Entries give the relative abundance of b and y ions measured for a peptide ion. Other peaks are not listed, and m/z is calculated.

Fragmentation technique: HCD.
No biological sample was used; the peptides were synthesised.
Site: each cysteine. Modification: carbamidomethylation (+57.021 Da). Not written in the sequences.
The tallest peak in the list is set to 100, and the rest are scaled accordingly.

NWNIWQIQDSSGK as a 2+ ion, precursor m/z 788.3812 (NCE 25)
```text
147.1128 1 y(1)
204.1343 4 y(2)
291.1663 5 y(3)
301.1295 75 b(2)
378.1983 9 y(4)
415.1725 50 b(3)
493.2253 13 y(5)
524.7565 2 y(9)^2
528.2565 38 b(4)
581.2986 1 y(10)^2
621.2839 23 y(6)
638.3200 2 y(11)^2
714.3358 9 b(5)
731.3597 6 y(12)^2
734.3679 26 y(7)
842.3944 5 b(6)
862.4265 34 y(8)
955.4785 5 b(7)
1048.5059 100 y(9)
1083.5370 1 b(8)
1161.5898 26 y(10)
1275.6328 47 y(11)
```

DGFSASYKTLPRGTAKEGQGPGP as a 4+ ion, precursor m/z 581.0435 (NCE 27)
```text
116.0706 12 y(1)
173.0557 7 b(2)
173.0921 5 y(2)
270.1448 3 y(3)
320.1241 3 b(3)
327.1663 1 y(4)
512.2463 1 y(6)
615.3269 8 y(18)^3
626.3256 8 y(13)^2
639.0059 14 y(19)^3
662.3383 6 b(12)^2
668.0166 100 y(20)^3
682.8677 1 y(14)^2
684.6763 1 b(20)^3
717.0273 53 b(21)^3
733.3915 7 y(15)^2
736.0466 21 y(22)^3
797.4390 2 y(16)^2
922.4867 2 y(18)^2
```

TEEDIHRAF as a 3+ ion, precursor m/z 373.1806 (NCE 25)
```text
166.0863 35 y(1)
231.0975 40 b(2)
237.1234 9 y(2)
265.6453 47 y(4)^2
322.1874 71 y(5)^2
379.7008 28 y(6)^2
393.2245 54 y(3)
444.2221 81 y(7)^2
475.1671 6 b(4)
508.7434 87 y(8)^2
530.2834 100 y(4)
643.3674 19 y(5)
758.3944 26 y(6)
```

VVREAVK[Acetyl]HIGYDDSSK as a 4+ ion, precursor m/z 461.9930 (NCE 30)
```text
147.1128 16 y(1)
199.1441 4 b(2)
234.1448 11 y(2)
242.6475 1 b(4)^2
278.1661 1 b(5)^2
321.1768 25 y(3)
432.2471 16 b(11)^3
436.2038 18 y(4)
442.7034 2 y(8)^2
481.2825 13 b(8)^2
484.2878 5 b(4)
511.2329 10 y(9)^2
537.8246 3 b(9)^2
549.6093 28 y(14)^3
551.2308 14 y(5)
555.3250 24 b(5)
566.3353 14 b(10)^2
582.6321 100 y(15)^3
596.2856 16 y(10)^2
645.8199 4 y(11)^2
647.8669 5 b(11)^2
654.3933 4 b(6)
681.3384 1 y(12)^2
705.3804 6 b(12)^2
714.2941 10 y(6)
762.8939 4 b(13)^2
771.3156 63 y(7)
824.4988 9 b(7)
884.3996 19 y(8)
961.5578 1 b(8)
1021.4585 5 y(9)
```

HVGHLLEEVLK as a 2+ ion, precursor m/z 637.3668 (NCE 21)
```text
147.1128 17 y(1)
237.1346 85 b(2)
260.1969 11 y(2)
294.1561 7 b(3)
359.2653 6 y(3)
431.2150 5 b(4)
458.2378 7 b(8)^2
488.3079 7 y(4)
507.7720 23 b(9)^2
544.2991 6 b(5)
564.3140 13 b(10)^2
568.8373 36 y(10)^2
657.3831 17 b(6)
730.4345 8 y(6)
786.4257 10 b(7)
843.5186 5 y(7)
915.4683 5 b(8)
980.5775 5 y(8)
1014.5367 16 b(9)
1037.5990 100 y(9)
1127.6207 16 b(10)
1136.6674 9 y(10)
```

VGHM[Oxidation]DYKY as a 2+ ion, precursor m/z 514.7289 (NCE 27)
```text
182.0812 56 y(1)
294.1561 35 b(3)
310.1761 28 y(2)
424.1920 73 b(7)^2
436.6840 100 y(6)^2
441.1915 13 b(4)
465.1947 68 y(7)^2
473.2395 57 y(3)
556.2184 61 b(5)
588.2664 8 y(4)
719.2817 83 b(6)
735.3018 24 y(5)
847.3767 22 b(7)
929.3822 11 y(7)
```